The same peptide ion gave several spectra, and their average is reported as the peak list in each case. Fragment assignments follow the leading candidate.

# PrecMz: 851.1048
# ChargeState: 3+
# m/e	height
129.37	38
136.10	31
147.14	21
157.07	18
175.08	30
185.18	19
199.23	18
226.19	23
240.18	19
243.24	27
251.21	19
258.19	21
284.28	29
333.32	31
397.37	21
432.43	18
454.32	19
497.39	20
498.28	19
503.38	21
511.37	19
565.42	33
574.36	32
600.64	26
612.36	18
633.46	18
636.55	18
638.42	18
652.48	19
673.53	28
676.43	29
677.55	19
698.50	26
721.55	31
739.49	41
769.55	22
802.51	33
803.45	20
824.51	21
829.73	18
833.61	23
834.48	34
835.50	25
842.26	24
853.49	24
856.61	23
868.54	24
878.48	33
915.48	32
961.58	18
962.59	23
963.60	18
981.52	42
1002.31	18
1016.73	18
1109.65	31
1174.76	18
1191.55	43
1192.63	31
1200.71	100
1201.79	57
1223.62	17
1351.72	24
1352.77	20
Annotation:
147.14  y1 +K
333.32  y3 +SV
432.43  y4 +V
503.38  y5 +A
574.36  y6 +A
673.53  y7 +V
802.51  y8 +E
915.48  y9 +L
1016.73  y10 +T
1200.71  y12 +PS
251.21  b2 +HL
565.42  b5 +NAE
652.48  b6 +S
739.49  b7 +S
981.52  b9 +LE
1109.65  b10 +Q
1223.62  b11 +N
612.36  b11++
1351.72  b12 +Q
676.43  b12++
834.48  b8-H2O
824.51  a8
803.45  y8 isotope
1201.79  y12 isotope
1352.77  b12 isotope
ID: HLNAESSLEQNQPSTLEVAAVSVK [firm, 99%]
Mods: none
Chemical formula: C108H179N31O40
Calculated mass: 2550.2926 Da
Bonds covered: 17 of 23
Order taken from the database: H1-L2, N3-E5, L8-E9, P13-S14, S22-V23

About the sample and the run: Origin (species): Zea mays. The data were collected using HCD fragmentation. Fragment m/z values are accurate only to about 0.5.